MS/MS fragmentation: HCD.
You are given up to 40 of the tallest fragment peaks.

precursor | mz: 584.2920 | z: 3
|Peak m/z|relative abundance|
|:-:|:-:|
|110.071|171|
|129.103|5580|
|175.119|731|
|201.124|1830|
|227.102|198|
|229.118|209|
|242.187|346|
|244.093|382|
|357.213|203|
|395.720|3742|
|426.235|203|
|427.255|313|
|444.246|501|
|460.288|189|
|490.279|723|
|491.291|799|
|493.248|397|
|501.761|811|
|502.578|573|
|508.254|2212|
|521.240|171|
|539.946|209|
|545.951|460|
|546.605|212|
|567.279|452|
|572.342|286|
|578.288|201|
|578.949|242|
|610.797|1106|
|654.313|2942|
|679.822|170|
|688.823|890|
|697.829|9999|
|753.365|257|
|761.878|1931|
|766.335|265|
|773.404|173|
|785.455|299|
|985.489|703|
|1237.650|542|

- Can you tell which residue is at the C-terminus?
  That is arginine (R).

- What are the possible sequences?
  SLRSSSMPDSGRPAFR
Match probability: 99%

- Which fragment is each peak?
  175.12 y1+, 490.28 y4+, 395.72 y7++, 501.76 y9++, 567.28 y10++, 610.80 y11++, 654.31 y12++, 697.83 y13++, 201.12 b2+, 773.40 y7-NH3+, 985.49 y9-NH3+, 493.25 y9-NH3++, 688.82 y13-H2O++, 578.29 precursor-H2O+++

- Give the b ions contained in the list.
  b2.

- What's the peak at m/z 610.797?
  It is y11++ at m/z 610.797: the last 11 residues (SMPDSGRPAFR), charge 2+.

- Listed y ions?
  y1, y4, y7, y9, y10, y11, y12 and y13.

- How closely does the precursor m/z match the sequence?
  The theoretical m/z is 584.2933, which gives an error of -2.2 ppm.